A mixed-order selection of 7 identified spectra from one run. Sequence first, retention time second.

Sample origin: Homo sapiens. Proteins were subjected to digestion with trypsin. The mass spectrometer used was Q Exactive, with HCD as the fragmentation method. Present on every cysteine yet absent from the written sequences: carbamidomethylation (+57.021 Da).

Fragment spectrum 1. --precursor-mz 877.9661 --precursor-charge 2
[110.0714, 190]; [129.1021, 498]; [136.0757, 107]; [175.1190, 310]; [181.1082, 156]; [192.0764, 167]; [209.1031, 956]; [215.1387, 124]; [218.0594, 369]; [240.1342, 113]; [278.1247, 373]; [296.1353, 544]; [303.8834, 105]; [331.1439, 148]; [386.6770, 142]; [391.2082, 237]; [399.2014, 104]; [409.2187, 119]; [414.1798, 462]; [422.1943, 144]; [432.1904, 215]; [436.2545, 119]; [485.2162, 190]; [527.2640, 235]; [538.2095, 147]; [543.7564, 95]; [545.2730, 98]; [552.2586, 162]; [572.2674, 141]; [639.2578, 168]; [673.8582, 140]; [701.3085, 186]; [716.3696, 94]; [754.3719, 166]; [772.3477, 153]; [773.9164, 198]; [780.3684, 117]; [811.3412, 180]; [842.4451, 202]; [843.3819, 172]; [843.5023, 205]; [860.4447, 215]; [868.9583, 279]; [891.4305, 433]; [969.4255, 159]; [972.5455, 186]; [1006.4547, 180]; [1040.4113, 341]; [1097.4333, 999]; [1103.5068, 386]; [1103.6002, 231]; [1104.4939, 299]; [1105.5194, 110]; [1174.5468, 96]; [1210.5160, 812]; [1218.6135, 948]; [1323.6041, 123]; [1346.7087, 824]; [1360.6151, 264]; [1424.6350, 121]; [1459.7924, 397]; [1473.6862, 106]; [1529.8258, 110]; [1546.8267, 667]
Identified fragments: y(1)+ +R (175.1190) | y(7)+ (843.5023) | y(8)+ +E (972.5455) | y(10)+ +DM (1218.6135) | y(11)+ +K (1346.7087) | y(11)++ (673.8582) | y(12)+ +I (1459.7924) | y(13)+ +S (1546.8267) | y(13)++ (773.9164) | y(14)++ +H (842.4451) | b(2)+ +AH (209.1031) | b(3)+ +S (296.1353) | b(4)+ +I (409.2187) | b(3)-H2O+ (278.1247) | b(4)-H2O+ (391.2082) | a(2)+ (181.1082) | prec-H2O++ (868.9583) | int TL (215.1387) | immonium H (110.0714)
What it could be:
* AHSIKDMENTLQLVR, 99%
Apparently also in the isolation window: GCITIIGGGDTATCCAK, 2+, precursor 877.90. Ions: b(2)+ (218.0594) | b(3)+ (331.1439) | b(4)+ (432.1904) | y(4)+ (538.2095) | b(5)+ (545.2730) | y(5)+ (639.2578) | y(7)+ (811.3412) | y(10)+ (1040.4113) | y(11)+ (1097.4333) | y(12)+ (1210.5160) | y(13)+ (1323.6041)
Eluted at 40.3 min

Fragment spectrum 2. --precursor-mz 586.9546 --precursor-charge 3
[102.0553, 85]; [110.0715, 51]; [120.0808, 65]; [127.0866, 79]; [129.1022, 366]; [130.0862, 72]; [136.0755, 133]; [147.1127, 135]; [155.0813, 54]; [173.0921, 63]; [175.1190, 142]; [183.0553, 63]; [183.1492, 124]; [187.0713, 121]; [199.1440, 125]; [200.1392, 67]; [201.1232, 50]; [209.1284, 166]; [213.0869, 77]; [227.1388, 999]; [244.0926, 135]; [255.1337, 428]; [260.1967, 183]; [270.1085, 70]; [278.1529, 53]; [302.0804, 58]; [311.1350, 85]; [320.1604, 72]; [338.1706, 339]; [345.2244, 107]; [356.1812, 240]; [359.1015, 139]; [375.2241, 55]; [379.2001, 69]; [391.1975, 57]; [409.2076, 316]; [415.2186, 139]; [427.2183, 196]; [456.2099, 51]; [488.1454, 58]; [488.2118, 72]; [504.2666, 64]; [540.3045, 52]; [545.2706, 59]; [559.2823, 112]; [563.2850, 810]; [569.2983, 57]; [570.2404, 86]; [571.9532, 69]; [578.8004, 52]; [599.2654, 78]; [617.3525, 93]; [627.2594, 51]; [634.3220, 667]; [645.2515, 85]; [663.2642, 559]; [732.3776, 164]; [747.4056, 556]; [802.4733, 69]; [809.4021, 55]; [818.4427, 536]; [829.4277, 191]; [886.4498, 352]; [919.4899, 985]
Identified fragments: y(1)+ +K (147.1127) | y(2)+ +L (260.1967) | y(3)+ +D (375.2241) | y(4)+ +E (504.2666) | y(5)+ +L (617.3525) | y(6)+ +D (732.3776) | y(7)+ +P (829.4277) | y(7)++ (415.2186) | y(8)+ +G (886.4498) | b(5)+ (663.2642) | y(1)-H2O+ (129.1022) | y(1)-NH3+ (130.0862) | b(5)-CH4SO+ (599.2654) | b(5)-H2O+ (645.2515) | b(7)-CH4SO+ (809.4021) | immonium E (102.0553)
What it could be:
* KM[+15.9949]EEEPLGPDLEDLK, 99%
Eluted at 38.9 min

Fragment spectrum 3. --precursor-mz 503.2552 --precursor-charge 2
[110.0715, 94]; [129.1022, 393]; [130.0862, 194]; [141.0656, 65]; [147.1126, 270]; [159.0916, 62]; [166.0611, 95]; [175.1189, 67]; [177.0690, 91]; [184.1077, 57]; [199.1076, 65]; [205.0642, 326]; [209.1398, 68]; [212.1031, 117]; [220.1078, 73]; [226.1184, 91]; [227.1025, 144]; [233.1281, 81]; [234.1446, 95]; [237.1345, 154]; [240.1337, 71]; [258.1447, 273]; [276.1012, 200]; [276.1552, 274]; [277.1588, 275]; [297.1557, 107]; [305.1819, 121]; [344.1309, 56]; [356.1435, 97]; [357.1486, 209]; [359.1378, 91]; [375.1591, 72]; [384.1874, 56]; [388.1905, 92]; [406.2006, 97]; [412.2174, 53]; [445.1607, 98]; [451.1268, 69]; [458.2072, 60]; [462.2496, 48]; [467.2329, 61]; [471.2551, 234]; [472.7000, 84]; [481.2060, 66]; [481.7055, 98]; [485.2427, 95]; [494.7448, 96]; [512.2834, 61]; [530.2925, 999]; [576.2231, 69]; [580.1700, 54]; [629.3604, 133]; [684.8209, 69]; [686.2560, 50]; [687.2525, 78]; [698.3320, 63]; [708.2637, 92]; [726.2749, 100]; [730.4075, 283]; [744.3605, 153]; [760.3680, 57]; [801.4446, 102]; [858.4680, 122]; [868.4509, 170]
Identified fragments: y(1)+ +K (147.1126) | y(2)+ +S (234.1446) | y(3)+ +A (305.1819) | y(5)+ +PQ (530.2925) | y(6)+ +V (629.3604) | y(7)+ +T (730.4075) | y(8)+ +A (801.4446) | y(9)+ +G (858.4680) | b(2)+ +M[+15.9949]G (205.0642) | b(3)+ +A (276.1012) | y(1)-H2O+ (129.1022) | y(1)-NH3+ (130.0862) | y(5)-H2O+ (512.2834) | b(2)-CH4SO+ (141.0656) | b(3)-CH4SO+ (212.1031) | b(4)-H2O+ (359.1378) | b(5)-CH4SO+ (412.2174) | b(5)-H2O+ (458.2072) | a(2)+ (177.0690) | prec-CH4SO++ (471.2551) | prec-NH3++ (494.7448) | int PQA (297.1557) | int PQAS (384.1874)
What it could be:
* M[+15.9949]GATVPQASK, 99%
Eluted at 10.5 min

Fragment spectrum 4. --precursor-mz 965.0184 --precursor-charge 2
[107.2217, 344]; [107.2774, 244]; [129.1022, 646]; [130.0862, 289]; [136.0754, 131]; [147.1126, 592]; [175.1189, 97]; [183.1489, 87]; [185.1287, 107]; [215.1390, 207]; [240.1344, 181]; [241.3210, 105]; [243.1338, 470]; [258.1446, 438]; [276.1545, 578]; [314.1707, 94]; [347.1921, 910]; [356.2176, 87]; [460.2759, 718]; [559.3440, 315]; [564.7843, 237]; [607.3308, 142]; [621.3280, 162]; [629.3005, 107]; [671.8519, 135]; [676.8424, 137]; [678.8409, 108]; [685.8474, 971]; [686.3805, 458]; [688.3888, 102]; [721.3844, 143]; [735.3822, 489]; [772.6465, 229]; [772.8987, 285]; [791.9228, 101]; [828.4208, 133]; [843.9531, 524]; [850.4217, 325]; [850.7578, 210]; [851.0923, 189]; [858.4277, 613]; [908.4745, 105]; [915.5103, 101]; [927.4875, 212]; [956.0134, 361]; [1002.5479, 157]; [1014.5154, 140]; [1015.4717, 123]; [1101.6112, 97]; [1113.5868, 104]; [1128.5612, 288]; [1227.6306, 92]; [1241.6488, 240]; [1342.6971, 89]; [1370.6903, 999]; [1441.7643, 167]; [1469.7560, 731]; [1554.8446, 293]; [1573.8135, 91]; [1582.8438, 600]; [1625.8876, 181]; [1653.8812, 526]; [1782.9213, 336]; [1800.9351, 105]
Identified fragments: y(1)+ +K (147.1126) | y(2)+ +E (276.1545) | y(3)+ +A (347.1921) | y(4)+ +L (460.2759) | y(5)+ +V (559.3440) | y(6)+ +E (688.3888) | y(9)+ +GGL (915.5103) | y(10)+ +S (1002.5479) | y(11)+ +V (1101.6112) | y(13)++ +NR (686.3805) | y(15)+ +SD (1573.8135) | y(16)++ +L (843.9531) | y(17)++ +E (908.4745) | b(2)+ +LE (243.1338) | b(3)+ +L (356.2176) | b(7)+ (828.4208) | b(8)+ +V (927.4875) | b(9)+ +S (1014.5154) | b(11)+ +GG (1128.5612) | b(11)++ (564.7843) | b(12)+ +L (1241.6488) | b(12)++ (621.3280) | b(13)+ +E (1370.6903) | b(13)++ (685.8474) | b(14)+ +V (1469.7560) | b(14)++ (735.3822) | b(15)+ +L (1582.8438) | b(15)++ (791.9228) | b(16)+ +A (1653.8812) | b(17)+ +E (1782.9213) | y(1)-H2O+ (129.1022) | y(1)-NH3+ (130.0862) | y(2)-H2O+ (258.1446) | b(13)-H2O++ (676.8424) | a(2)+ (215.1390) | a(13)+ (1342.6971) | a(14)+ (1441.7643) | a(15)+ (1554.8446) | a(16)+ (1625.8876) | prec-H2O++ (956.0134) | int LA (185.1287) | int LAE (314.1707)
What it could be:
* LELSDNRVSGGLEVLAEK, 99%
Eluted at 46.3 min

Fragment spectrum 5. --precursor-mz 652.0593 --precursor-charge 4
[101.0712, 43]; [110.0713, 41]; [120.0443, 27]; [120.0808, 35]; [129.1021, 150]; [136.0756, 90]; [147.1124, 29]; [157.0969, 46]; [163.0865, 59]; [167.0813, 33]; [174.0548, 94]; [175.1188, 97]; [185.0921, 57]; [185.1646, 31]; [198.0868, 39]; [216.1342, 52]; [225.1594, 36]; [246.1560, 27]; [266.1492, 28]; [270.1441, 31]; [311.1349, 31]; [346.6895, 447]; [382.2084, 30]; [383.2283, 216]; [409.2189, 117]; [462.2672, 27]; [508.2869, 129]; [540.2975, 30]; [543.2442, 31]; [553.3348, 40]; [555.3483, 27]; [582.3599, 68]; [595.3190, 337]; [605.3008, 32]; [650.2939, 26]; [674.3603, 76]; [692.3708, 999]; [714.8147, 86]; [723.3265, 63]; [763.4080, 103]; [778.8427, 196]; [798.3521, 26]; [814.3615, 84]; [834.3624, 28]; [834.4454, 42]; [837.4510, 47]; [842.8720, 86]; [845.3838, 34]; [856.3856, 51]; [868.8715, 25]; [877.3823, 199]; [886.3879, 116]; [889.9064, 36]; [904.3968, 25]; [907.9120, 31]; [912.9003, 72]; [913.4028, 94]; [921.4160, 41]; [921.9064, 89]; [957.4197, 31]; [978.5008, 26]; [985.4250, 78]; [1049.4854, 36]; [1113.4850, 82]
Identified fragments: y(1)+ +R (175.1188) | y(3)+ +FS (409.2189) | y(4)+ +V (508.2869) | y(5)+ +S (595.3190) | y(6)+ +P (692.3708) | y(6)++ (346.6895) | y(7)+ +A (763.4080) | y(7)++ (382.2084) | y(8)+ +A (834.4454) | y(10)+ +GS (978.5008) | y(15)++ (798.3521) | b(2)+ +SK (216.1342) | b(10)++ (650.2939) | b(11)++ +E (714.8147) | b(12)++ +Q (778.8427) | b(13)++ +A (814.3615) | b(13)+++ (543.2442) | b(14)++ +G (842.8720) | b(15)++ +S (886.3879) | b(16)++ +A (921.9064) | b(17)++ +A (957.4197) | y(6)-H2O+ (674.3603) | b(14)-NH3++ (834.3624) | b(15)-H2O++ (877.3823) | b(16)-H2O++ (912.9003) | b(16)-NH3++ (913.4028) | int PS-CO (157.0969) | int PS-H2O (167.0813) | int PS (185.0921) | immonium Q (101.0712) | immonium F (120.0808) | immonium Y (136.0756)
What it could be:
* SKTYQVM[+15.9949]RECEQAGSAAPSVFSR, 99%
Eluted at 27.5 min

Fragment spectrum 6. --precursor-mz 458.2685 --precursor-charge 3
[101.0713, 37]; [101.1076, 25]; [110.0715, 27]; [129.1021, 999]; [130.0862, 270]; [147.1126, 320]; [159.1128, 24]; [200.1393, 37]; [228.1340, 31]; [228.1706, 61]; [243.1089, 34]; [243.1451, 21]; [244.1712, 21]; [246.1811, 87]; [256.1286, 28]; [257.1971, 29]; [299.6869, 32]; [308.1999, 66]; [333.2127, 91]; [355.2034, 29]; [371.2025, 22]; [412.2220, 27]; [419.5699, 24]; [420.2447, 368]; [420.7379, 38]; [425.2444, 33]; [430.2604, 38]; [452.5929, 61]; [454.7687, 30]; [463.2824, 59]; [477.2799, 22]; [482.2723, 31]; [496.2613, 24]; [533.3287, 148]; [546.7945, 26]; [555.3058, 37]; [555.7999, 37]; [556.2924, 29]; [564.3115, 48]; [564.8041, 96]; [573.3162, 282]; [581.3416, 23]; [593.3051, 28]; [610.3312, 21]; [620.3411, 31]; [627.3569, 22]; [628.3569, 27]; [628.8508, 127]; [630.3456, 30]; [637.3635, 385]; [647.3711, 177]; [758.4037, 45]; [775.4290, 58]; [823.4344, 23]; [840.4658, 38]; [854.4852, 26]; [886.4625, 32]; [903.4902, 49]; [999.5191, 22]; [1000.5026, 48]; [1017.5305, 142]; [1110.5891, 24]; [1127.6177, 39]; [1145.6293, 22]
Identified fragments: y(1)+ +K (147.1126) | y(2)+ +V (246.1811) | y(3)+ +S (333.2127) | y(4)+ +S (420.2447) | y(5)+ +I (533.3287) | y(6)+ +N (647.3711) | y(7)+ +Q (775.4290) | y(8)+ +Q (903.4902) | y(9)+ +N (1017.5305) | y(10)+ +K (1145.6293) | y(10)++ (573.3162) | y(11)++ +K (637.3635) | y(11)+++ (425.2444) | b(2)+ +VK (228.1706) | b(5)++ +KNQ (299.6869) | b(7)+ +QN (840.4658) | b(7)++ (420.7379) | b(8)++ +I (477.2799) | b(10)+ +SS (1127.6177) | b(10)++ (564.3115) | y(1)-H2O+ (129.1021) | y(1)-NH3+ (130.0862) | y(6)-NH3+ (630.3456) | y(7)-NH3+ (758.4037) | y(8)-NH3+ (886.4625) | y(9)-H2O+ (999.5191) | y(9)-NH3+ (1000.5026) | y(10)-NH3++ (564.8041) | y(11)-H2O++ (628.3569) | y(11)-NH3++ (628.8508) | b(5)-NH3+ (581.3416) | b(6)-NH3++ (355.2034) | b(7)-NH3+ (823.4344) | b(7)-NH3++ (412.2220) | b(10)-NH3+ (1110.5891) | b(10)-H2O++ (555.3058) | b(10)-NH3++ (555.7999) | prec-NH3+++ (452.5929) | int NI-CO (200.1393) | int NI (228.1340) | int NQ (243.1089) | int KN (243.1451) | int KK (257.1971) | int KNQ (371.2025) | immonium Q (101.0713) | immonium K (101.1076)
What it could be:
* VKKNQQNISSVK, 99%
Eluted at 6.1 min

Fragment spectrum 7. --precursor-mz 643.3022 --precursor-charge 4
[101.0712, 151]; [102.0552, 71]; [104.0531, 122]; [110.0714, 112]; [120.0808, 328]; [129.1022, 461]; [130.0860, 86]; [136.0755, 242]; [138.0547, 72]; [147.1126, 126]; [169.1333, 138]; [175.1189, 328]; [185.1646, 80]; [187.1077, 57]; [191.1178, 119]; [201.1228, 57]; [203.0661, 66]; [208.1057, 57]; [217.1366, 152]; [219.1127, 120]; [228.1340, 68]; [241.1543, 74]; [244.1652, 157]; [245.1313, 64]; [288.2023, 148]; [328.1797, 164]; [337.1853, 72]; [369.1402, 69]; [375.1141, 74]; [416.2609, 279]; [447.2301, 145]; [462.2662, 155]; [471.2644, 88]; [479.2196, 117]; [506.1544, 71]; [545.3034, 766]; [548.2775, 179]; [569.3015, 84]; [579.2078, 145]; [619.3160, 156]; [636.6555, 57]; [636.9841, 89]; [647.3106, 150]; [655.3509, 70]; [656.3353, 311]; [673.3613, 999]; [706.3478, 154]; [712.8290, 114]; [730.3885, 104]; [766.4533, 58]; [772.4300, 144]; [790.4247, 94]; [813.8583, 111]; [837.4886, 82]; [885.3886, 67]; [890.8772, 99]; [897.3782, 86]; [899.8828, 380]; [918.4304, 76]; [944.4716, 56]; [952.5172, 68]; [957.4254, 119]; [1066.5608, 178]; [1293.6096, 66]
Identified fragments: y(1)+ +R (175.1189) | y(2)+ +L (288.2023) | y(3)+ +Q (416.2609) | y(4)+ +E (545.3034) | y(5)+ +Q (673.3613) | y(5)++ (337.1853) | y(6)+ +V (772.4300) | y(8)+ +GD (944.4716) | b(2)+ +LM (245.1313) | b(6)+ (730.3885) | b(11)+ (1293.6096) | b(11)++ (647.3106) | b(12)++ +M (712.8290) | b(14)++ +SD (813.8583) | b(16)++ +GD (899.8828) | y(5)-H2O+ (655.3509) | y(5)-NH3+ (656.3353) | y(5)-H2O++ (328.1797) | b(16)-H2O++ (890.8772) | a(2)+ (217.1366) | int SD (203.0661) | int VQ (228.1340) | int SDGD (375.1141) | immonium Q (101.0712) | immonium E (102.0552) | immonium M (104.0531) | immonium F (120.0808)
What it could be:
* LMKDNKETFGEMSDGDVQEQLR, 99%
Eluted at 34.8 min